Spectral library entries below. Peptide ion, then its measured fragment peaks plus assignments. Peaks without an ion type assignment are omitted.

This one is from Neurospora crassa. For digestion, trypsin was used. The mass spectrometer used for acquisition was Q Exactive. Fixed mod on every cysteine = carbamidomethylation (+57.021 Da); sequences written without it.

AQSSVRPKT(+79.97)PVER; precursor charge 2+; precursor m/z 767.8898
112.087 (8%) [R-NH3 immonium]
157.109 (4%) [y1-H2O]
175.119 (31%) [y1]
200.104 (7%) [b2]
287.136 (3%) [b3]
304.162 (3%) [y2]
500.283 (32%) [y4]
583.320 (5%) [y5-H3PO4]
629.341 (7%) [b6]
718.905 (100%) [parent-H3PO4++]
808.470 (5%) [y7-H3PO4]
854.486 (7%) [b8]
937.527 (18%) [b9-H3PO4]
1262.691 (5%) [b12-H3PO4]
Confidence: firm, 99%

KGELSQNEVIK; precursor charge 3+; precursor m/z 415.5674
101.071 (25%) [Q immonium]
102.055 (21%) [E immonium]
129.103 (100%) [y1-H2O]
130.087 (60%) [y1-NH3]
147.113 (75%) [y1]
169.098 (8%) [b2-NH3]
186.125 (8%) [b2]
242.187 (8%) [y2-H2O]
260.197 (38%) [y2]
297.157 (13%) [b3-H2O]
298.137 (14%) [b3-NH3]
315.166 (32%) [b3]
343.163 (23%) [internal NEV]
359.266 (11%) [y3]
400.256 (13%) [a4]
428.252 (28%) [b4]
497.273 (10%) [b5-H2O]
602.353 (14%) [y5]
713.378 (9%) [y6-NH3]
Confidence: firm, 99%